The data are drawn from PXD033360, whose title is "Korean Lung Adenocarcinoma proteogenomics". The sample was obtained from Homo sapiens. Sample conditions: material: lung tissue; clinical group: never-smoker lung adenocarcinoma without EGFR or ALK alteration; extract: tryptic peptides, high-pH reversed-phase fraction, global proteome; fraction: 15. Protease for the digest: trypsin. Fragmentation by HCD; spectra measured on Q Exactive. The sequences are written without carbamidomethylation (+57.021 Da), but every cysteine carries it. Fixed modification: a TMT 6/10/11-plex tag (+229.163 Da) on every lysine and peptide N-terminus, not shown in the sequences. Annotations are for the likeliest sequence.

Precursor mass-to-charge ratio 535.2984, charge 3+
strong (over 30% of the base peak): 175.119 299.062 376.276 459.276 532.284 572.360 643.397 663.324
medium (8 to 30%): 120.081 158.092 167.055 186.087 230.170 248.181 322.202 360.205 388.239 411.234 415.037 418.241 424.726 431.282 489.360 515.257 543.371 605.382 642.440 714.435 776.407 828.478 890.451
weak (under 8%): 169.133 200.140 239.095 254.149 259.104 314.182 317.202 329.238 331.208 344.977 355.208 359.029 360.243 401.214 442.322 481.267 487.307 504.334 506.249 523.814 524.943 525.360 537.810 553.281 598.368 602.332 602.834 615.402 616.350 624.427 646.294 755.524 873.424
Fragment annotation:
175.119 → y1 +R
331.208 → y3 +GV
418.241 → y4 +S
532.284 → y5 +N
663.324 → y6 +M
776.407 → y7 +L
890.451 → y8 +N
317.202 → b1 +S
388.239 → b2 +A
459.276 → b3 +A
572.360 → b4 +L
643.397 → b5 +A
714.435 → b6 +A
828.478 → b7 +N
158.092 → y1-NH3
314.182 → y3-NH3
401.214 → y4-NH3
515.257 → y5-NH3
646.294 → y6-NH3
873.424 → y8-NH3
360.243 → a2
431.282 → a3
615.402 → a5
186.087 → internal-AN
259.104 → internal-NSG
230.170 → cleaved tag
Assignment: SAALAANLMNSGVR (firm)
Chemical formula: C64[13C]4H119N20[15N]O21S
Monoisotopic mass: 1602.8715 Da
Precursor error: +1.2 ppm
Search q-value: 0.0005
Observed mass: 1602.873 Da